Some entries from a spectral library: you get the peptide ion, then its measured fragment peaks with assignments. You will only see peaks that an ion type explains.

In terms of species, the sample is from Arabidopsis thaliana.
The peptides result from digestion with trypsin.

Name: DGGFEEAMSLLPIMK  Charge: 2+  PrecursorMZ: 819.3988
147.1127;8(y1)  173.0562;8(b2)
183.1507;10(int. LP-CO)  201.1217;5(int. SL)
211.1437;14(int. LP)  230.0774;26(b3)
277.1180;12(int. FE)  278.1527;24(y2)
488.2917;100(y4)  714.4530;17(y6)
801.4911;32(y7)  932.5243;33(y8)
1003.5653;23(y9)  1132.6061;35(y10)
1261.6311;15(y11)
Estimated confidence: 99%

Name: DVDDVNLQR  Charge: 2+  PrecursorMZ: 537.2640
175.1195;12(y1)  187.1080;89(a2)
200.1386;6(int. NL-CO)  214.1190;3(int. VN)
215.1019;20(b2)  228.1345;3(int. NL)
286.1497;3(y2-NH3)  303.1784;6(y2)
330.1292;9(b3)  416.2657;3(y3)
445.1555;7(b4)  530.3024;29(y4)
629.3730;28(y5)  744.4004;29(y6)
841.4123;7(y7-H2O)  842.4007;11(y7-NH3)
859.4269;100(y7)
Estimated confidence: 99%

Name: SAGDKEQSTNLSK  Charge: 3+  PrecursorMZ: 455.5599
147.1127;27(y1)  159.0762;43(b2)
228.1351;6(int. NL)  234.1451;57(y2)
461.2689;10(y4)  517.7759;26(y9^2)
562.3148;14(y5)  595.2877;12(y11-NH3^2)
603.7979;100(y11^2)  639.3148;13(y12^2)
649.3513;54(y6)  760.3902;19(y7-NH3)
777.4106;34(y7)  906.4566;58(y8)
Estimated confidence: 99%

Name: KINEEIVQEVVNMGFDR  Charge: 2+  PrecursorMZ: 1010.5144
175.1188;22(y1)  228.1349;5(int. IN)
244.0916;9(int. NE)  356.2291;6(b3)
357.1750;9(int. INE)  373.1364;19(int. NEE)
437.2144;8(y3)  486.2209;21(int. INEE)
494.2357;16(y4)  596.3055;5(b5-H2O)
614.3152;21(b5)  625.2816;14(y5)
699.4005;12(a6)  727.3986;29(b6)
739.3138;28(y6)  826.4626;31(b7)
838.3887;42(y7)  937.4631;33(y8)
954.5330;10(b8)  1001.5000;74(prec-H2O^2)
1066.5016;46(y9)  1083.5654;7(b9)
1182.6392;14(b10)  1194.5527;98(y10)
1281.7042;9(b11)  1293.6270;100(y11)
1406.7135;55(y12)  1535.7487;42(y13)
1664.8120;17(y14)  1778.8359;49(y15)
Estimated confidence: 99%